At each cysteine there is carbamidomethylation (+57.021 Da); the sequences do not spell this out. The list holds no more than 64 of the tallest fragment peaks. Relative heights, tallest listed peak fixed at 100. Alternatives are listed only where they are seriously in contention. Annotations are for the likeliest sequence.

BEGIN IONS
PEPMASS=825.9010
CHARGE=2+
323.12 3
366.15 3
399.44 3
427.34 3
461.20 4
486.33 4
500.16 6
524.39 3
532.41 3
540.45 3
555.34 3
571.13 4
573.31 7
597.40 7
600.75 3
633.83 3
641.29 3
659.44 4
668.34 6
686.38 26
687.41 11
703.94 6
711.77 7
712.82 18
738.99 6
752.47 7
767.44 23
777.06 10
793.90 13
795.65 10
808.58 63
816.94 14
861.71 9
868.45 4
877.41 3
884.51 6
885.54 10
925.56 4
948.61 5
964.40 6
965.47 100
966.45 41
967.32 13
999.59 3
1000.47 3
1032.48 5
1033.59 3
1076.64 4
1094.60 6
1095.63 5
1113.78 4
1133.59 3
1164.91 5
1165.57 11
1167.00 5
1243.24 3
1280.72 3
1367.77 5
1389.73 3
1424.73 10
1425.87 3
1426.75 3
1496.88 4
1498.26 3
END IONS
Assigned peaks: y6 (767.44) | y7 (868.45) | y8 (965.47) | y9 (1094.60) | y10 (1165.57) | y11 (1280.72) | y13 (1424.73) | y13++ (712.82) | b5 (486.33) | b7 (686.38) | b9 (884.51) | b13 (1367.77) | y4-NH3 (524.39) | y9-H2O (1076.64) | b7-H2O (668.34) | prec-H2O++ (816.94) | b7 isotope (687.41) | y8 isotope (966.45) | y13 isotope (1425.87)
Ranking:
1. LISGDAEPTPEQEEK(+8) (0.99)
Modifications: a heavy SILAC label on K15; Elemental formula: C63[13C]6H111N15[15N]2O29; Matched intensity: 51%; Bond coverage: 8 of 14

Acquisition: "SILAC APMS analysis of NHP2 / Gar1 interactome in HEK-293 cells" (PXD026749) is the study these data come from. The sample was obtained from Homo sapiens. Conditions of this sample: strain: HEK293 Flp-In T-REx; material: GFP-Trap immunoprecipitate from whole-cell extract; treatment: doxycycline induction of GFP-tagged bait; time: 3 h induction; extract: SDS-PAGE gel slices, in-gel trypsin digest; mixed silac conditions: parental control cells (light), GFP-NHP2 (medium), GFP-GAR1 (heavy). The enzyme used for digestion was trypsin. The measurements were made on LTQ Orbitrap Elite. Fragment m/z values are accurate only to about 0.5.